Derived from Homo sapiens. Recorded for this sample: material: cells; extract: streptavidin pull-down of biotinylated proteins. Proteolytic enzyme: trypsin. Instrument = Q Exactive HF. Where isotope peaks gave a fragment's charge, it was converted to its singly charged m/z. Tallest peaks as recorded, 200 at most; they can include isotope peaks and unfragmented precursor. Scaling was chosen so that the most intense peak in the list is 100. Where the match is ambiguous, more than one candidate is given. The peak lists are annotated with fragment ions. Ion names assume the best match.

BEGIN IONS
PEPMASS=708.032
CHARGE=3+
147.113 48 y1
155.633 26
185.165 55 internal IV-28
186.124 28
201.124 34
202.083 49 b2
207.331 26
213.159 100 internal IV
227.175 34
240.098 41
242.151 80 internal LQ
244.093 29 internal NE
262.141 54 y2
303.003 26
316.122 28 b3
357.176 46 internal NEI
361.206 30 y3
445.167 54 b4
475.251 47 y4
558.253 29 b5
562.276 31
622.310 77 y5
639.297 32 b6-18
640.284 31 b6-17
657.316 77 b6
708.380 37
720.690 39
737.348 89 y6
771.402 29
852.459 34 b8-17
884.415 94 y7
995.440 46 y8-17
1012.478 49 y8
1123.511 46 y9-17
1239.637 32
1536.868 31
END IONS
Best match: SNNEIVLVLQQFDFNVDK [0.99]
PTMs: none
Intensity explained: 75%
Species: Homo sapiens
Measured neutral mass: 2121.074 Da